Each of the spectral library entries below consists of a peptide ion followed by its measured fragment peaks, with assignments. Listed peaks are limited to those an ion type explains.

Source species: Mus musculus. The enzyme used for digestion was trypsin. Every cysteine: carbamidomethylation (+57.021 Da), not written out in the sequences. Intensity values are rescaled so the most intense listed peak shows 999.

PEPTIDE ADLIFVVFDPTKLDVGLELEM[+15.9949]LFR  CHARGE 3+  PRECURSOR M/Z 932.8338
120.081 / 999 [imm F], 175.119 / 562 [y1], 283.145 / 302 [y4-NH3²⁺], 300.155 / 794 [b3], 322.188 / 202 [y2]
327.201 / 187 [PTK internal], 560.307 / 205 [b5], 647.353 / 151 [y5-CH4SO], 659.377 / 217 [b6], 760.434 / 224 [y6-CH4SO]
824.426 / 377 [y6], 889.477 / 425 [y7-CH4SO], 953.467 / 331 [y7], 1066.558 / 153 [y8], 1069.563 / 224 [y18²⁺]
1119.097 / 143 [y19²⁺], 1123.588 / 342 [y9], 1158.647 / 171 [y10-CH4SO], 1273.671 / 162 [y11-CH4SO], 1337.670 / 172 [y11]
Certainty: 99%

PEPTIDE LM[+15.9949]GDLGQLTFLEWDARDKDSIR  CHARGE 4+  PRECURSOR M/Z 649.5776
101.072 / 160 [imm Q], 102.055 / 270 [imm E], 120.081 / 999 [imm F], 159.092 / 779 [imm W], 175.119 / 427 [y1]
197.129 / 197 [b2-CH4SO], 201.123 / 151 [SI internal], 215.138 / 159 [LT internal], 375.235 / 446 [y3], 433.173 / 151 [b4]
480.765 / 434 [y8²⁺], 546.259 / 136 [b5], 618.364 / 148 [y5], 631.318 / 454 [y10²⁺], 667.339 / 149 [b7-CH4SO]
687.323 / 282 [y11-NH3²⁺], 695.839 / 634 [y11²⁺], 731.340 / 384 [b7], 752.383 / 943 [y12²⁺], 825.915 / 893 [y13²⁺]
876.439 / 887 [y14²⁺], 924.471 / 155 [y15-NH3²⁺], 932.982 / 336 [y15²⁺], 1025.522 / 125 [y17²⁺]
Certainty: 99%

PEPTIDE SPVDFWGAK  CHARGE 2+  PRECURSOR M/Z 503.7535
101.071 / 77 [GA-CO internal], 120.081 / 871 [imm F], 129.066 / 46 [GA internal], 129.102 / 405 [y1-H2O], 130.086 / 194 [y1-NH3]
147.113 / 300 [y1], 157.097 / 633 [a2], 159.091 / 295 [imm W], 169.133 / 489 [PV-CO internal], 185.092 / 476 [b2]
197.128 / 182 [PV internal], 200.139 / 55 [y2-H2O], 201.122 / 77 [y2-NH3], 218.149 / 107 [y2], 258.144 / 82 [y3-NH3]
266.149 / 50 [b3-H2O], 275.170 / 289 [y3], 284.159 / 45 [b3], 312.154 / 86 [PVD internal], 334.152 / 45 [FW internal]
399.188 / 46 [b4], 460.237 / 419 [y8²⁺], 461.251 / 256 [y4], 506.201 / 93 [DFWG internal], 608.318 / 322 [y5]
723.345 / 999 [y6], 822.413 / 703 [y7], 919.470 / 84 [y8]
Certainty: 99%

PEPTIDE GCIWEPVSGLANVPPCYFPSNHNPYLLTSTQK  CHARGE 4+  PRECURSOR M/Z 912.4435
101.071 / 49 [imm Q], 110.072 / 128 [imm H], 120.081 / 87 [imm F], 129.102 / 115 [y1-H2O], 136.076 / 89 [imm Y]
147.113 / 64 [y1], 159.091 / 83 [imm W], 169.134 / 75 [PV-CO internal], 186.088 / 44 [AN internal], 197.128 / 60 [PV internal]
218.059 / 419 [b2], 258.144 / 79 [y2-NH3], 300.171 / 51 [IW internal], 316.129 / 76 [WE internal], 331.143 / 177 [b3]
355.144 / 50 [PPC internal], 376.223 / 44 [y3], 454.267 / 49 [PVSGL internal], 463.250 / 92 [y4], 517.219 / 109 [b4]
564.299 / 159 [y5], 618.271 / 59 [a5], 646.264 / 158 [b5], 665.273 / 134 [PPCYF internal], 677.385 / 117 [y6]
755.365 / 311 [y19³⁺], 790.469 / 67 [y7], 800.403 / 51 [y14²⁺], 842.387 / 57 [b7], 873.939 / 40 [y15²⁺]
986.440 / 75 [b9], 1035.485 / 59 [y17²⁺], 1050.587 / 363 [y9], 1084.017 / 187 [y18²⁺], 1123.544 / 89 [y19-H2O²⁺]
1124.038 / 148 [y19-NH3²⁺], 1132.549 / 999 [y19²⁺], 1164.628 / 93 [y10], 1170.550 / 49 [b11], 1284.611 / 69 [b12]
1383.667 / 49 [b13], 1599.812 / 117 [y14]
Certainty: 99%

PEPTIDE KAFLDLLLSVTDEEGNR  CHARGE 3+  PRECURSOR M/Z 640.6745
120.081 / 107 [imm F], 159.113 / 152 [SV-CO internal], 173.128 / 45 [LS-CO internal], 175.119 / 103 [y1], 183.113 / 87 [b2-NH3]
187.108 / 87 [SV internal], 189.087 / 39 [TD-CO internal], 199.180 / 36 [LL-CO internal], 201.123 / 107 [LS internal], 217.082 / 93 [TD internal]
227.175 / 44 [LL internal], 229.118 / 50 [LD internal], 245.077 / 39 [DE internal], 329.156 / 36 [y3-NH3], 342.201 / 60 [LDL internal]
346.183 / 262 [y3], 376.186 / 98 [FLD internal], 460.290 / 50 [b4], 475.225 / 233 [y4], 489.270 / 55 [FLDL internal]
557.309 / 46 [b5-H2O], 575.318 / 127 [b5], 586.257 / 82 [y5-H2O], 604.268 / 441 [y5], 660.409 / 41 [a6]
670.396 / 49 [b6-H2O], 688.403 / 451 [b6], 719.294 / 533 [y6], 773.488 / 79 [a7], 783.476 / 37 [b7-H2O]
801.487 / 539 [b7], 802.330 / 54 [y7-H2O], 803.320 / 48 [y7-NH3], 820.341 / 999 [y7], 914.573 / 144 [b8]
919.411 / 176 [y8], 983.593 / 190 [b9-H2O], 988.432 / 81 [y9-H2O], 989.422 / 36 [y9-NH3], 1001.600 / 127 [b9]
1006.442 / 362 [y9], 1119.529 / 89 [y10]
Certainty: 99%